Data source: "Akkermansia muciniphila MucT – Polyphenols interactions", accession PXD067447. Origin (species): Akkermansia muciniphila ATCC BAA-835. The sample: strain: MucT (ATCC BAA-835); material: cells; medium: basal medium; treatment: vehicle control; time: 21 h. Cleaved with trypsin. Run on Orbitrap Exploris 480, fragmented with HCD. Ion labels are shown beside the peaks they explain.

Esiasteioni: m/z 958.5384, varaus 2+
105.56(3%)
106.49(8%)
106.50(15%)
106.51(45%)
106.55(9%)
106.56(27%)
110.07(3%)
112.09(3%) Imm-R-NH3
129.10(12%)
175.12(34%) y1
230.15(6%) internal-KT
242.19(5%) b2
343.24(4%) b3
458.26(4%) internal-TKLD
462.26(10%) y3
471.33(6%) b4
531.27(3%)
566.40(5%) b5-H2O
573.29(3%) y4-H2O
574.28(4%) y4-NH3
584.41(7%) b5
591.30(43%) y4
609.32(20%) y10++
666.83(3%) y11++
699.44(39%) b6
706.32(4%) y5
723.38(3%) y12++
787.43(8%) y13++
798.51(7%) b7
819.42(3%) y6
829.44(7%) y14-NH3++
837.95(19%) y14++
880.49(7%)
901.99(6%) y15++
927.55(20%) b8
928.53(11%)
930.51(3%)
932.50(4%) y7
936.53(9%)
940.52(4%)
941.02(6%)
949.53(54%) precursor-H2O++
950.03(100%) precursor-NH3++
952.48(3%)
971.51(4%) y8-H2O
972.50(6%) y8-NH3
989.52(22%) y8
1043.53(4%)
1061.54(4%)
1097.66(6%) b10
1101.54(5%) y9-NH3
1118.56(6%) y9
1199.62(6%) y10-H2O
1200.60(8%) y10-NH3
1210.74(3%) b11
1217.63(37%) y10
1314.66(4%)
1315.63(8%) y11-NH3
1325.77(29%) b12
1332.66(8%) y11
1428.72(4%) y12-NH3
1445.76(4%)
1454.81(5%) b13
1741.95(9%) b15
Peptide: LKTKLDVEGILDEMRR - 99%
Chemical formula: C82H146N24O26S; Share of listed intensity explained: 76%; Bonds covered: 14 of 15; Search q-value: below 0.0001; Stretches of unproven order: M14-R15